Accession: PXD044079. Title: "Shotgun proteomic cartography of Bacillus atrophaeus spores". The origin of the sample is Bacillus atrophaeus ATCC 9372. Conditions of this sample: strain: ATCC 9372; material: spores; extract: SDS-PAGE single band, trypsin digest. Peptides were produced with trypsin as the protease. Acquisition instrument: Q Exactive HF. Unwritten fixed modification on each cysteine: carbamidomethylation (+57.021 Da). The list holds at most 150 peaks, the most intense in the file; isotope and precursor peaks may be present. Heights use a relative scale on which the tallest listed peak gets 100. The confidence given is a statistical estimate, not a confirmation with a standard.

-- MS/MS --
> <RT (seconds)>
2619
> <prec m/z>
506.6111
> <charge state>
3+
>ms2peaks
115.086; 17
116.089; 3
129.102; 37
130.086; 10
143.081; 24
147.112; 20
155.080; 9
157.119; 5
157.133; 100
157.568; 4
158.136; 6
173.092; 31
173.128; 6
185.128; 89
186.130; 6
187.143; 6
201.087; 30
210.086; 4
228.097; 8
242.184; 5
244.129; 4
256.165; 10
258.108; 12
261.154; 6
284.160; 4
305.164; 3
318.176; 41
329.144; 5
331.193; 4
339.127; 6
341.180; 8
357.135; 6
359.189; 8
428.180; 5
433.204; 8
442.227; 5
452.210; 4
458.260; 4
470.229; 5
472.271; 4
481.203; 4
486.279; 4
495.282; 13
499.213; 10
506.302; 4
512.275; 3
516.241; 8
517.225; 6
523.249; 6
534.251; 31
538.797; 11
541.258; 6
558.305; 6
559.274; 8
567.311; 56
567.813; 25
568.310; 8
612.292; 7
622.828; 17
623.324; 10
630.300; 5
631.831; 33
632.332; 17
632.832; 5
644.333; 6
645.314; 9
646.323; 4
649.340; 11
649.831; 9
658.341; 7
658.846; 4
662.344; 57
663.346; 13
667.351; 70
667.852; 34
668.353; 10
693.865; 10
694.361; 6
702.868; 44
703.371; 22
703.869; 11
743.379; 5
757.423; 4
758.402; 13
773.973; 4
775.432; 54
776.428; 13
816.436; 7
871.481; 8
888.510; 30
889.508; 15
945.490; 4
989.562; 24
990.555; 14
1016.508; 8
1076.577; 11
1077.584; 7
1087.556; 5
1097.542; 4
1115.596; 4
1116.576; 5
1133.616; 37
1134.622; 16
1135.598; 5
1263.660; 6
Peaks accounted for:
int. AA-CO: 115.086
int. AA-CO 13C: 116.089
y1-H2O: 129.102
y1-NH3: 130.086
int. AA: 143.081
y1: 147.112
a2: 157.133
a2 13C: 158.136
int. AE-CO: 173.092
b2: 185.128
b2 13C: 186.130
int. AE: 201.087
int. IK: 242.184
y2-NH3: 244.129
b3: 256.165
int. AEG: 258.108
y2: 261.154
y3: 318.176
int. AAEG: 329.144
int. GSTL: 359.189
y4: 433.204
b5: 442.227
int. IKTD: 458.260
y9-H2O++: 486.279
y9++: 495.282
y5-H2O: 516.241
y5-NH3: 517.225
y5: 534.251
y10++: 538.797
y11-H2O++: 558.305
y11++: 567.311
y11++ 13C: 567.813
y11++ 13C2: 568.310
b7-H2O: 612.292
y12-H2O++: 622.828
y12-H2O++ 13C: 623.324
b7: 630.300
y12++: 631.831
y12++ 13C: 632.332
y12++ 13C2: 632.832
y6-H2O: 644.333
y6-NH3: 645.314
y6-NH3 13C: 646.323
y13-H2O++: 658.341
y13-H2O++ 13C: 658.846
y6: 662.344
y6 13C: 663.346
y13++: 667.351
y13++ 13C: 667.852
y13++ 13C2: 668.353
y14-H2O++: 693.865
y14-H2O++ 13C: 694.361
y14++: 702.868
y14++ 13C: 703.371
y14++ 13C2: 703.869
y7-H2O: 757.423
y7-NH3: 758.402
y7: 775.432
y7 13C: 776.428
y8-NH3: 871.481
y8: 888.510
y8 13C: 889.508
y9: 989.562
y10: 1076.577
y10 13C: 1077.584
y11-H2O: 1115.596
y11-NH3: 1116.576
y11: 1133.616
y11 13C: 1134.622
Rank 1: IAAEGSTLIKTDGNK - confident
Mods: none
Calculated mass: 1516.8097 Da
Matched intensity: 86%
Backbone bonds with an ion: 14 of 14
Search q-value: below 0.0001
Protein: Elongation factor Ts (tsf, A0ABM5LWE4)
Species: Bacillus atrophaeus
Precursor neutral mass: 1516.811 Da